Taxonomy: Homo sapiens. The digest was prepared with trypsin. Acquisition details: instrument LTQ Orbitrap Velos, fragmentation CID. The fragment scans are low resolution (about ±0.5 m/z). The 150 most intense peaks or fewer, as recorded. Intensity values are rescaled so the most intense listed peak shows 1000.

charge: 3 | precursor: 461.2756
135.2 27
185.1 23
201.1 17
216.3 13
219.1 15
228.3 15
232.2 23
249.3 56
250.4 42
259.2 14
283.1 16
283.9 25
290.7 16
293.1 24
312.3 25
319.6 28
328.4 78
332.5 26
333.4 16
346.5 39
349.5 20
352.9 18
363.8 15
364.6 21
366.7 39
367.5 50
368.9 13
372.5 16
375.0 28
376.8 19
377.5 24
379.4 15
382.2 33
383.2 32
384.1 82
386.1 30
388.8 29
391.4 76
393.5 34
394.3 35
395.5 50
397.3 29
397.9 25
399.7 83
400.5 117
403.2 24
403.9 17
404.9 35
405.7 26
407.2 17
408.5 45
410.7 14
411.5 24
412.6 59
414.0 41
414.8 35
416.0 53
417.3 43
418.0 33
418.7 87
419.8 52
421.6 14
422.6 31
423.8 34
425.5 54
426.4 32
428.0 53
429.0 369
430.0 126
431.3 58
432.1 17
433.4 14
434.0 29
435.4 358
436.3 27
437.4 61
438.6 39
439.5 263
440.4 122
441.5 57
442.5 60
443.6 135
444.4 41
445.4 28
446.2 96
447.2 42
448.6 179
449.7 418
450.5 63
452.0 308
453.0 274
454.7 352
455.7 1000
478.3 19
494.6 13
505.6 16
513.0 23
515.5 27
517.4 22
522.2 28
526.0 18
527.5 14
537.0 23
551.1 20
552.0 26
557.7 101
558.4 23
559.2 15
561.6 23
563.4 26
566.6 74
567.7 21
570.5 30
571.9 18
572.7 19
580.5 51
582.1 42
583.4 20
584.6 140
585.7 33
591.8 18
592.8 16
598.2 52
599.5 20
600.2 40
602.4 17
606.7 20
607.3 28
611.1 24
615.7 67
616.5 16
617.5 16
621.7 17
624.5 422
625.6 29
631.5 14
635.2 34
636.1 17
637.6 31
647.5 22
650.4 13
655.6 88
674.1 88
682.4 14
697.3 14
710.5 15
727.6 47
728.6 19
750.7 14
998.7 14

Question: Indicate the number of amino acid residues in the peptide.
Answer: 12 residues long.

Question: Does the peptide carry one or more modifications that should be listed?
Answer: Yes, it is modified: a heavy SILAC label on K1, a heavy SILAC label on K2, a heavy SILAC label on K10 and a heavy SILAC label on K12.

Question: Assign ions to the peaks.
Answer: 584.6 is y_5; 655.6 is y_6 +A; 557.7 is y_10++; 624.5 is y_11++ +K(+6); 727.6 is b_6; 399.7 is b_7++ +A; 384.1 is y_7-H2O++; 448.6 is y_8-H2O++; 585.7 is y_5 isotope; 728.6 is b_6 isotope

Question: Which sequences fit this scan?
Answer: K(+6)K(+6)AEEEAEAK(+6)PK(+6)
Probability: 98%

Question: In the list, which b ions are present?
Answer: b6 and b7.

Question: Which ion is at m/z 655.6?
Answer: The peak at m/z 655.6 is the ion y_6, which here means the last 6 residues (AEAKPK), charge 1+.

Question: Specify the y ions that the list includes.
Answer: y5, y6, y10 and y11.